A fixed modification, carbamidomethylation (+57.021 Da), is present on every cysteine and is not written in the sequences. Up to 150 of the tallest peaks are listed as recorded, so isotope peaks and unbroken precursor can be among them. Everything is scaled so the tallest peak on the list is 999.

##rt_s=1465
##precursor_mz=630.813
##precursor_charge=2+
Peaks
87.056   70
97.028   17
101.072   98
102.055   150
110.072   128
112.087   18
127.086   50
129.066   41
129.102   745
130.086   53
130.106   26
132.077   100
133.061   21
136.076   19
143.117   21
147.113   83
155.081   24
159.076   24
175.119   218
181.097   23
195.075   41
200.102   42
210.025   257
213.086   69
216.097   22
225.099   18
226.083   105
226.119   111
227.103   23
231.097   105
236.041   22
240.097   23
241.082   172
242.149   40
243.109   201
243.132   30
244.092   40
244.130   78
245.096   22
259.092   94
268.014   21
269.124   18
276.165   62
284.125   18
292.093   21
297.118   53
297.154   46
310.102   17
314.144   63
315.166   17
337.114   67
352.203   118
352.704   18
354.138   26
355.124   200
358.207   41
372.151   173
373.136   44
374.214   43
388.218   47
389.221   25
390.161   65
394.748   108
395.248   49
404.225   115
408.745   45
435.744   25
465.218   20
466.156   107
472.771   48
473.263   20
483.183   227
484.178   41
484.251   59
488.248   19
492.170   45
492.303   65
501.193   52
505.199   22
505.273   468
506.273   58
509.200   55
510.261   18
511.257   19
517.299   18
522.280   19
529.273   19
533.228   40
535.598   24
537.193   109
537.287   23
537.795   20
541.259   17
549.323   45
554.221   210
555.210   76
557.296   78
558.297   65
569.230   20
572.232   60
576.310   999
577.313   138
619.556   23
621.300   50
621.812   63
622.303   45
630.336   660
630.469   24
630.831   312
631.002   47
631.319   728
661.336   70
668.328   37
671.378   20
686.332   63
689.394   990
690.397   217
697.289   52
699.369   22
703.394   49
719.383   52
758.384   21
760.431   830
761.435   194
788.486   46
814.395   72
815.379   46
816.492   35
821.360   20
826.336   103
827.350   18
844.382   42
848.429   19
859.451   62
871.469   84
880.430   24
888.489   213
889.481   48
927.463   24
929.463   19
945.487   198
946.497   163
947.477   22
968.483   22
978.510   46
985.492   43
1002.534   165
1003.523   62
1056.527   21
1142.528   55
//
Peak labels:
mz,ion
175.12,y1 +R
276.17,y2 +T
404.23,y3 +Q
505.27,y4 +T
576.31,y5 +A
689.39,y6 +L
760.43,y7 +A
888.49,y8 +Q
1002.53,y9 +N
259.09,b2 +EE
373.14,b3 +N
501.19,b4 +Q
572.23,b5 +A
488.25,y4-NH3
671.38,y6-H2O
871.47,y8-NH3
435.74,y8-H2O++
241.08,b2-H2O
355.12,b3-H2O
483.18,b4-H2O
554.22,b5-H2O
555.21,b5-NH3
102.06,a1
231.10,a2
621.81,parent-H2O++
200.10,QA internal
216.10,EN-CO internal
226.08,EN-H2O internal
243.11,NQ internal
244.09,EN internal
314.14,NQA internal
354.14,ENQ-H2O internal
372.15,ENQ internal
87.06,Imm-N
101.07,Imm-Q
112.09,Imm-R-NH3
506.27,y4 13C
577.31,y5 13C
690.40,y6 13C
761.44,y7 13C
Best hit: EENQALATQTR, probability 99%
Formula: C50H85N17O21
Monoisotopic mass: 1259.6106 Da
Explained intensity: 49%
Bond coverage: 9 of 10
Protein: Laminin subunit alpha-5 (LAMA5, O15230)
Position in protein: 2361-2371
Species: Homo sapiens
Order taken from the database: none

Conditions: Species sampled: Homo sapiens. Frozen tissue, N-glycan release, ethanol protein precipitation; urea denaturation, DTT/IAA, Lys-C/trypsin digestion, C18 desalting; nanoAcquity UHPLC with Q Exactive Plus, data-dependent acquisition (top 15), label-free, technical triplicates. The sample: material: lung tissue; clinical group: lung adenocarcinoma tumor; method: nanoLC-MS/MS, Q Exactive Plus, data-dependent, label-free. Fragmentation used: HCD.